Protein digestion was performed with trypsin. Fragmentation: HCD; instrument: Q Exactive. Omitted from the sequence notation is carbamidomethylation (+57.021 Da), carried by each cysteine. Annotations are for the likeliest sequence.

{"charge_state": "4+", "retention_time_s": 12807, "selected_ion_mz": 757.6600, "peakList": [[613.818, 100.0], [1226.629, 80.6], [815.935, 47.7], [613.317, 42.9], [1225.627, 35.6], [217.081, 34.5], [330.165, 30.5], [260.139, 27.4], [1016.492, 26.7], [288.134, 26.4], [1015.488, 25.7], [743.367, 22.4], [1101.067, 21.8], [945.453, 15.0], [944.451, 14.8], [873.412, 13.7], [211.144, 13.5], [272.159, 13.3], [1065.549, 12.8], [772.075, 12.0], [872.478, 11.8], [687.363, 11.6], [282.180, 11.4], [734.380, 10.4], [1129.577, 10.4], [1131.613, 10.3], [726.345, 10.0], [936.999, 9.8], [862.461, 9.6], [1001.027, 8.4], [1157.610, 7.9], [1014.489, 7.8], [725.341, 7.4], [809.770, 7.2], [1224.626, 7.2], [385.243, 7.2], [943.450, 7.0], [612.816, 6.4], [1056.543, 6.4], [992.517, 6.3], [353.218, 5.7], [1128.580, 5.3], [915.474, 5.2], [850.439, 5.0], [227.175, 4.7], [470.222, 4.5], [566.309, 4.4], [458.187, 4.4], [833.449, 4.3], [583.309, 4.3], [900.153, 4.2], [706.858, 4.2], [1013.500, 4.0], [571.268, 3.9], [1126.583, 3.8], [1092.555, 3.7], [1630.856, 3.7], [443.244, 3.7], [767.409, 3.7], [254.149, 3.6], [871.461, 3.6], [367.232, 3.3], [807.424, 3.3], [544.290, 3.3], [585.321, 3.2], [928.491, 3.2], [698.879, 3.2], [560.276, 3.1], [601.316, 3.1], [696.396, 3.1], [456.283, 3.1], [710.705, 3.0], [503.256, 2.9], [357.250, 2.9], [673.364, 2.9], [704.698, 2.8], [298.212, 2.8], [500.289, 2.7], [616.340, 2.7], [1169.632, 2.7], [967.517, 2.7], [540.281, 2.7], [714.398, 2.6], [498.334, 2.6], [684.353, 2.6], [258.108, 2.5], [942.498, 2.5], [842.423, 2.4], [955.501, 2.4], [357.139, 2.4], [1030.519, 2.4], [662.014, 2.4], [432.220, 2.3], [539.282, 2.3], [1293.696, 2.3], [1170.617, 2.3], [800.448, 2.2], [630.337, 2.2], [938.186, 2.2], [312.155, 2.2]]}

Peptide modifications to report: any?
None to report.

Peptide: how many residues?
Peptide length = 27 residues.

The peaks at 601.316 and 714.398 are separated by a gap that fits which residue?
Subtraction gives 113.082, which matches the residue mass of leucine or isoleucine (L/I) (113.084).

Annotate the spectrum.
743.367 is y6 | 871.461 is y7 +K | 942.498 is y8 +A | 1056.543 is y9 +N | 1169.632 is y10 +L | 585.321 is y10^2+ | 698.879 is y12^2+ +NL | 767.409 is y13^2+ +H | 1630.856 is y14 +P | 815.935 is y14^2+ | 544.290 is y14^3+ | 872.478 is y15^2+ +I | 936.999 is y16^2+ +E | 1001.027 is y17^2+ +Q | 1065.549 is y18^2+ +E | 710.705 is y18^3+ | 1101.067 is y19^2+ +A | 734.380 is y19^3+ | 1157.610 is y20^2+ +L | 772.075 is y20^3+ | 809.770 is y21^3+ +L | 833.449 is y22^3+ +A | 862.461 is y23^3+ +S | 900.153 is y24^3+ +L | 217.081 is b2 +SE | 330.165 is b3 +L | 443.244 is b4 +L | 601.316 is b6 +SA | 714.398 is b7 +L | 726.345 is y6-NH3 | 928.491 is y16-NH3^2+ | 992.517 is y17-NH3^2+ | 1092.555 is y19-NH3^2+ | 312.155 is b3-H2O | 583.309 is b6-H2O | 696.396 is b7-H2O | 807.424 is b15-H2O^2+ | 254.149 is internal-LSA-H2O | 272.159 is internal-LSA | 298.212 is internal-ALL | 385.243 is internal-LLSA | 458.187 is internal-AEQE

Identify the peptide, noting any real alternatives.
SELLSALLAEQEIPHNLLNAKPENVER
Est. probability: 0.99
Alternatives: none